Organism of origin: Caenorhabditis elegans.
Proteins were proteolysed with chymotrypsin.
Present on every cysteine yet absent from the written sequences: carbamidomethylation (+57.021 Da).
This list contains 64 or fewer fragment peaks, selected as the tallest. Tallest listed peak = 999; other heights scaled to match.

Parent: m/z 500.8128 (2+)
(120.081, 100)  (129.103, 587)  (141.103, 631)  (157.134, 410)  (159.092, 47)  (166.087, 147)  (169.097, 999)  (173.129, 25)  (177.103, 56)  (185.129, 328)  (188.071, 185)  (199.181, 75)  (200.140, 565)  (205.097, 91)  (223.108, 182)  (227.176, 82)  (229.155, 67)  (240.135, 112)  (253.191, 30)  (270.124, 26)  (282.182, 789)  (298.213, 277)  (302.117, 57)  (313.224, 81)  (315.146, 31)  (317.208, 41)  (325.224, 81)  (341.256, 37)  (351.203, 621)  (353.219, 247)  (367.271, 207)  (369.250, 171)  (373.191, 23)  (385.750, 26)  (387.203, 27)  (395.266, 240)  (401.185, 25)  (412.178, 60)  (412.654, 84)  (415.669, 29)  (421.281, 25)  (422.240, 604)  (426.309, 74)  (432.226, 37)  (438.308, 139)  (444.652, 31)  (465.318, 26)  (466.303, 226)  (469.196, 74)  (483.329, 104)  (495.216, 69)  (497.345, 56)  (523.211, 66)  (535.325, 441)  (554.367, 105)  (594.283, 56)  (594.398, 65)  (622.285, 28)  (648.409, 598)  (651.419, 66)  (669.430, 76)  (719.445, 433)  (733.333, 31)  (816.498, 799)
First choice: IAPALIAKGF, probability 99%
PTMs: none
Theoretical neutral mass: 999.6117 Da
Error: -0.7 ppm
Share of listed intensity explained: 79%
Bond coverage: 8 of 9
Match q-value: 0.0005
Source protein: Enolase (enol-1, Q27527)
Protein's organism: Caenorhabditis elegans
Observed mass: 999.611 Da
Specificity: one end was not made by the enzyme
Order not fixed by the main ion series: I1-A2
Annotated peaks:
y1: 166.087
y2: 223.108
y3: 351.203
y4: 422.240
y5: 535.325
y6: 648.409
y7: 719.445
y8: 816.498
b2: 185.129
b3: 282.182
b4: 353.219
b5: 466.303
y2-18: 205.097
a2: 157.134
a4: 325.224
a5: 438.308
AP-28 internal: 141.103
AP internal: 169.097
LI-28 internal: 199.181
AK internal: 200.140
LI internal: 227.176
APA internal: 240.135
ALI internal: 298.213
IAK internal: 313.224
ALIA internal: 369.250
PALI internal: 395.266
LIAK internal: 426.309
PALIAK internal: 594.398
immonium F: 120.081